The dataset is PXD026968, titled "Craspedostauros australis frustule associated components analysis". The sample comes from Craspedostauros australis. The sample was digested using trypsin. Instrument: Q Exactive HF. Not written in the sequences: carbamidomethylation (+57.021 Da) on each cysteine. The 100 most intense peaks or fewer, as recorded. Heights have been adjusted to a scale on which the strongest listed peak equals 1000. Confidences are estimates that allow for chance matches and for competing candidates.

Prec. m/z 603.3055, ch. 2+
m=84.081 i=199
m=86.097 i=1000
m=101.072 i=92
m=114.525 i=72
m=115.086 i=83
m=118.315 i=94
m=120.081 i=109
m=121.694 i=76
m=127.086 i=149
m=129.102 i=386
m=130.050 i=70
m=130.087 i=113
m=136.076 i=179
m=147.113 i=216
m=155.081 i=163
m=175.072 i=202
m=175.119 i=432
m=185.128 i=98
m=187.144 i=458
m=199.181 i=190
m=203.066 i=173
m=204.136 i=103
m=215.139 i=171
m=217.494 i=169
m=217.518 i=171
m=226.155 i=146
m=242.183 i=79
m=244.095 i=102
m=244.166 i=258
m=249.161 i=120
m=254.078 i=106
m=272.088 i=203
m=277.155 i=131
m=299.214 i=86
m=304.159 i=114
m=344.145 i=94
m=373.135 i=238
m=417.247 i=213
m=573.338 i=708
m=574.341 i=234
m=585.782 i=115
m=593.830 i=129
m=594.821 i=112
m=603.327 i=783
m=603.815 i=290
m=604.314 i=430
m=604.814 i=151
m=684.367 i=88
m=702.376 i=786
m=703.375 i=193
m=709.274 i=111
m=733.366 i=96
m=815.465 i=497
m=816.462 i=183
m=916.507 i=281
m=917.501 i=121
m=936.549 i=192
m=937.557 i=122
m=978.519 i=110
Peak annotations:
y1 +R 175.119
y2 +E 304.159
y3 +L 417.247
y5 +GV 573.338
y6 +E 702.376
y7 +L 815.465
y8 +T 916.507
b2 +DS 203.066
y6-H2O 684.367
b3-H2O 272.088
b4-H2O 373.135
a2 175.072
int(TL-CO) 187.144
int(TL) 215.139
imm(L/I) 86.097
y5 13C 574.341
y6 13C 703.375
y7 13C 816.462
Shortlist:
#1 DSSTLEGVLER	almost certain
Chemical formula: C49H84N14O21; Error: +2.4 ppm; Bonds covered: 8 of 10; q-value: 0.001; Protein: Obg-like ATPase homolog (CAUS1442_LOCUS2359, A0A7R9ZJG5); Residues: 163-173; Observed mass: 1204.596 Da; Order not fixed by the main ion series: D1-S2, G7-V8